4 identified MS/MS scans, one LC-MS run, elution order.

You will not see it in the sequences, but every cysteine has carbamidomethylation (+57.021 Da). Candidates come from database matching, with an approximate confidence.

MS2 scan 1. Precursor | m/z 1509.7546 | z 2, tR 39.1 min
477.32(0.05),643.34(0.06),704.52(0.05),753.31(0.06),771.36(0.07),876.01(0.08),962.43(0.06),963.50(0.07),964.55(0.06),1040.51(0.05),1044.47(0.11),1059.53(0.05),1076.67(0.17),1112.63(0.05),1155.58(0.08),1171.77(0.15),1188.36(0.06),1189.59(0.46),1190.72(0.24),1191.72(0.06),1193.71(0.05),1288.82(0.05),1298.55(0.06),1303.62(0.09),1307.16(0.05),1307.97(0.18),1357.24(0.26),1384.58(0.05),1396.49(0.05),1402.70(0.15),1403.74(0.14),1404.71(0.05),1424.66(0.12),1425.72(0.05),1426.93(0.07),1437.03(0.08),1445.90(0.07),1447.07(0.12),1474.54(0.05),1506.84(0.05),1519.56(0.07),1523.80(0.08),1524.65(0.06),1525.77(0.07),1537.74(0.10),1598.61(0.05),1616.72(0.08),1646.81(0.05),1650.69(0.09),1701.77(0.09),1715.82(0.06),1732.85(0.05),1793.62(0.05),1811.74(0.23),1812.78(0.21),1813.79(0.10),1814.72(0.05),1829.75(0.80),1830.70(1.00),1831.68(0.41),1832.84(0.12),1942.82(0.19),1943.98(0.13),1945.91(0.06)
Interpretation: GGKYAATSQVLLPSKDVMQGTDEHVVCK (prob. 90%)
Modifications: only the fixed ones; Calculated mass: 3017.4950 Da; Mass error: -0.1 ppm; Explained intensity: 59%; Taxon: Homo sapiens; Measured neutral mass: 3017.495 Da; Order not shown by the fragments: G1-A5, A6-V10, S14-D16, M18-Q19, G20-D22, E23-K28
Interpreted peaks:
ion	m/z
b5	477.32
y6-18	753.31
y6	771.36
b10	963.50
b10 13C	964.55
y9	1044.47
b11-17	1059.53
b11	1076.67
y10-17	1155.58
b12-18	1171.77
b12	1189.59
b12 13C	1190.72
y11	1303.62
y12-18	1384.58
y12	1402.70
y12 13C	1403.74
b16	1616.72
y15	1732.85
y16-18	1811.74
y16-18 13C	1812.78
y16	1829.75
y16 13C	1830.70
y17	1942.82
y17 13C	1943.98

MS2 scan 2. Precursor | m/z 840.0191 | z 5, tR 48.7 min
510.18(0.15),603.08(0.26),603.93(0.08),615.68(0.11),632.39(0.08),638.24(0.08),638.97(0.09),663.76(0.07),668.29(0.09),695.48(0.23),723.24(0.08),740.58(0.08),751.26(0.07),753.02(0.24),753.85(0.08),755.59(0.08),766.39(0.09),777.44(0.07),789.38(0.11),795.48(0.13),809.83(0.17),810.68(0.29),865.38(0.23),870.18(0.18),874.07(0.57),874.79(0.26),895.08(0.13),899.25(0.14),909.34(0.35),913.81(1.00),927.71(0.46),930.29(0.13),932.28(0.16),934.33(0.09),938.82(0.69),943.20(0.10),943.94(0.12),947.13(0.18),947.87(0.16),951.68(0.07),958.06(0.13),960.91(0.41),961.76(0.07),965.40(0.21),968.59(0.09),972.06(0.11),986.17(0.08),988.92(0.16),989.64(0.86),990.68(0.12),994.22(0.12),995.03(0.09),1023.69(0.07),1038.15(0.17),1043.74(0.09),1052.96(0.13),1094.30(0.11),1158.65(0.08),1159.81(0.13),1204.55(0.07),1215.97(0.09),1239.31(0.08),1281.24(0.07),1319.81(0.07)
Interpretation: ELDSTGTPTGKESIVQVHIEVLDENDNAPEFAKPYQPK (prob. 90%)
Modifications: none; Calculated mass: 4195.0597 Da; Mass error: -0.1 ppm; Explained intensity: 16%; Taxon: Homo sapiens; Measured neutral mass: 4195.059 Da; Order not shown by the fragments: E1-S13, V15-E20, V21-N25, P29-K33, P34-K38
Interpreted peaks:
ion	m/z
b6 or y10^2+	603.08
y5	632.39
y11^2+	638.24
y12^2+	695.48
y13^2+	753.02
y24^3+	927.71
y25^3+	965.40
y18^2+	1038.15
y10	1204.55

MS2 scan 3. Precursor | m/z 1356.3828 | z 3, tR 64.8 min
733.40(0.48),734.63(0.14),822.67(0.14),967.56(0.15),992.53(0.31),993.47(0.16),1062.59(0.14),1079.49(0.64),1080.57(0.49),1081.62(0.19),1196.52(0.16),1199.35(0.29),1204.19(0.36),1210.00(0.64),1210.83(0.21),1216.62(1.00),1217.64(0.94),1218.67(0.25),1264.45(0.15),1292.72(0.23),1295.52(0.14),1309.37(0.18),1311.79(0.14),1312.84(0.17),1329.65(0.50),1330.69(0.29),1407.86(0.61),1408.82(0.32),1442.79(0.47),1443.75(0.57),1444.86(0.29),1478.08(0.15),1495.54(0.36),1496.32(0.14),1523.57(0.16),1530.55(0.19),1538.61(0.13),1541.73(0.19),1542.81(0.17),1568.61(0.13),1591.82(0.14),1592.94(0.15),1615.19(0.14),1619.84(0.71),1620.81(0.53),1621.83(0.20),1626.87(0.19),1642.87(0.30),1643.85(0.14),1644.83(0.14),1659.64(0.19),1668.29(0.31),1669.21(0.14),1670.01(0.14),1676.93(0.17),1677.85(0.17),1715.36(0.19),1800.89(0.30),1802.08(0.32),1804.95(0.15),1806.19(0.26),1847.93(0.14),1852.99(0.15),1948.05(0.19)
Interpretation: VLLDGVQNPRAEDLVGKSLYVSATVILHSGSDMVQAER (prob. 90%)
Modifications: none; Calculated mass: 4066.1157 Da; Mass error: +2.7 ppm; Explained intensity: 62%; Taxon: Homo sapiens; Measured neutral mass: 4066.127 Da; Order not shown by the fragments: V1-D4, G5-N8, P9-E12, L14-V15, K17-V21, S22-A23, G30-D32, M33-R38
Interpreted peaks:
ion	m/z
y6	733.40
y9	992.53
y9 13C	993.47
y10	1079.49
y10 13C	1080.57
y22^2+	1196.52
b23-18^2+	1204.19
y34^3+	1210.00
y11	1216.62
y11 13C	1217.64
b12	1292.72
y12	1329.65
b13	1407.86
b13 13C	1408.82
y13	1442.79
b29^2+	1538.61
y14	1541.73
y14 13C	1542.81
y30^2+	1615.19
b15	1619.84
b15 13C	1620.81
y15	1642.87
y15 13C	1643.85
b32^2+	1668.29
b16	1676.93
b16 13C	1677.85
y17	1800.89
y17 13C	1802.08
b17 or y34-18^2+	1804.95

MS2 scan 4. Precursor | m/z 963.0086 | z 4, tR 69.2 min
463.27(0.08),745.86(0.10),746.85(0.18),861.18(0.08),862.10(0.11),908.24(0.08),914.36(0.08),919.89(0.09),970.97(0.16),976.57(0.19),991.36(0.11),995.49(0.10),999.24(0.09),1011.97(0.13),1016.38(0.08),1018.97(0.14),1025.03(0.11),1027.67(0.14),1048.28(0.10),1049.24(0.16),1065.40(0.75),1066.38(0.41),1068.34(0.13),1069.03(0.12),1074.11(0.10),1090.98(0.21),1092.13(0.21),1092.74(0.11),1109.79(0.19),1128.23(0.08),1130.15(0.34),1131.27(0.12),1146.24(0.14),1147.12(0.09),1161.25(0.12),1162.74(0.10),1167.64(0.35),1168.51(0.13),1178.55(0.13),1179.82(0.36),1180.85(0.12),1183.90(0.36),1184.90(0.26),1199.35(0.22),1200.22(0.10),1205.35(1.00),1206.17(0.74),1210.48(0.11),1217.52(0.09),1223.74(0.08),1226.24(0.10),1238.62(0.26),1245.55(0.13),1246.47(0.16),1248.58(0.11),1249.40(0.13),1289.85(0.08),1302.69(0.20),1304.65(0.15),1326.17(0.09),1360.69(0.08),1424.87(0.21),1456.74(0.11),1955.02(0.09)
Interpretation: HVIILM(ox)TDGLHNMGGDPITVIDEIRDLLYIGKDR (prob. 85%); or HVIILMTDGLHNM(ox)GGDPITVIDEIRDLLYIGKDR (prob. 5%)
The fragments leave the site open.
Modifications: oxidation on M6; Calculated mass: 3847.9965 Da; Mass error: +2.3 ppm; Explained intensity: 30%; Taxon: Homo sapiens; Measured neutral mass: 3848.005 Da; Order not shown by the fragments: H1-V2, L5-D8, G9-H11, M13-D16, P17-D22, E23-I24, D26-R34
Interpreted peaks for the leading candidate:
ion	m/z
b4	463.27
y12^2+	745.86
b25^3+	919.89
y26^3+	970.97
b19^2+ or y17^2+	1016.38
y18^2+	1065.40
y31^3+	1167.64
y21^2+ or b22^2+	1179.82
y32^3+	1205.35
y22^2+	1245.55
b11	1246.47
y10	1248.58
b12	1360.69

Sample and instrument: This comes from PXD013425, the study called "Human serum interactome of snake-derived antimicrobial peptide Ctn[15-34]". The sample analysed here came from Homo sapiens. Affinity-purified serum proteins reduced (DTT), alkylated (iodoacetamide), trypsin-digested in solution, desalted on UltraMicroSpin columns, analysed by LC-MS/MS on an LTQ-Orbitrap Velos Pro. Cleaved with trypsin. MS/MS on LTQ Orbitrap Velos, fragmentation by CID. Fragments were measured at unit resolution, so match them within 0.5 m/z.